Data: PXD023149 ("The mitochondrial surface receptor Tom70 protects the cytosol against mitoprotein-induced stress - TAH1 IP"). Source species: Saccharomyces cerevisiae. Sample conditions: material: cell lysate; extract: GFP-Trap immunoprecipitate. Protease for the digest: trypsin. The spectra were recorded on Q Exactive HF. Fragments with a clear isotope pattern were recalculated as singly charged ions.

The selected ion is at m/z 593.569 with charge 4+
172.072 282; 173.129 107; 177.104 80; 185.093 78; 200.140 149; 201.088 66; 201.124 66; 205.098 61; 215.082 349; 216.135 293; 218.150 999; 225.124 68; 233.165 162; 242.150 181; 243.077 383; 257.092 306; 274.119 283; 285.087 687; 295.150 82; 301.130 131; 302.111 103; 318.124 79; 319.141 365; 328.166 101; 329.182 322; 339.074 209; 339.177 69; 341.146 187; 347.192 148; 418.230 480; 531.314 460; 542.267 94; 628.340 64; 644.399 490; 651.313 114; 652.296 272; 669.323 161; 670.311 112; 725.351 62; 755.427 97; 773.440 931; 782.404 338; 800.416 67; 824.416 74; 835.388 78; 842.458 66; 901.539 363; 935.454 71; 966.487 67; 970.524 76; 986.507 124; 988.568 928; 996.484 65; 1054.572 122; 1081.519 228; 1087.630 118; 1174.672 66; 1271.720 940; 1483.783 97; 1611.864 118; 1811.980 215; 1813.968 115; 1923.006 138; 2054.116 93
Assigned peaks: {"b2": 172.07, "internal GF-CO": 177.10, "internal PS": 185.09, "y2-H2O": 200.14, "internal AE": 201.09, "y2-NH3": 201.12, "internal GF": 205.10, "internal SK": 216.14, "y2": 218.15, "internal IQ": 242.15, "b3-H2O": 301.13, "b3-NH3": 302.11, "b3": 319.14, "y3-H2O": 329.18, "internal KDD(-18.01)": 341.15, "y3": 347.19, "y4": 418.23, "y5": 531.31, "b5-H2O": 542.27, "y6": 644.40, "y7-H2O": 755.43, "y7": 773.44, "y8": 901.54, "y18^2+": 970.52, "y9": 988.57, "y10": 1087.63, "y11": 1174.67, "y12": 1271.72, "y15": 1611.86, "y17": 1811.98, "y18-NH3": 1923.01}
Putative peptide: NGFIQSLKDD(-18.01)PSVSKEILAEAK - 40% / NGFIQSLKD(-18.01)DPSVSKEILAEAK - 35% / NGFIQS(-18.01)LKDDPSVSKEILAEAK - 15%
Positional isomers that this scan does not fully resolve.
Taxon: Staphylococcus aureus
Measured neutral mass: 2370.247 Da